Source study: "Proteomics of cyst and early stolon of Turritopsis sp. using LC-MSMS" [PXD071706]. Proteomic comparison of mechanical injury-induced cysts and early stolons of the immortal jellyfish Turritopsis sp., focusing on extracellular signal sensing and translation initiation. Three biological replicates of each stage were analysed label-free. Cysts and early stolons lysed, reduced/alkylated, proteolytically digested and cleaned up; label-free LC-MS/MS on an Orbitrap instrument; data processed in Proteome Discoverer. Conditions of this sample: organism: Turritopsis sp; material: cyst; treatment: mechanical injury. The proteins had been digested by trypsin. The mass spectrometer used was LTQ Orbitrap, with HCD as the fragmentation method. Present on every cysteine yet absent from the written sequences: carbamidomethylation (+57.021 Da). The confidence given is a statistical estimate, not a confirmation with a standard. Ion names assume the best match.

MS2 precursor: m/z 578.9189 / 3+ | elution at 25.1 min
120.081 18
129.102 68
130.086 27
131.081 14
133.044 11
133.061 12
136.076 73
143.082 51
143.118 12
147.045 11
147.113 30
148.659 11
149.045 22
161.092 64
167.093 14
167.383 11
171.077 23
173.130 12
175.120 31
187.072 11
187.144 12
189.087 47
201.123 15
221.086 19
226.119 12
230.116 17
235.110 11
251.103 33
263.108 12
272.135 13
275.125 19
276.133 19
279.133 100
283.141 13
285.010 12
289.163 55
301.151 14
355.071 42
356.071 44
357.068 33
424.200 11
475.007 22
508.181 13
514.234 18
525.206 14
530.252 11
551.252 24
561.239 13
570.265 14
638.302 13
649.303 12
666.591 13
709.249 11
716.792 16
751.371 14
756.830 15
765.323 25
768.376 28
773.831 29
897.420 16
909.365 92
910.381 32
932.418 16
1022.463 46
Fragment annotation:
* 909.365 = y_8
* 161.092 = a_2
* 289.163 = y_2
* 189.087 = b_2
* 1022.463 = y_9
* 175.120 = y_1
* 773.831 = y_14 2+
* 765.323 = y_14-NH3 2+
* 551.252 = y_4
* 171.077 = b_2-H2O
* 276.133 = y_4 2+
* 120.081 = Imm-F
* 272.135 = y_2-NH3
Best match: STNGDTHLGGEDFDNR
Conf.: favoured, 80%
Precursor neutral mass: 1733.735 Da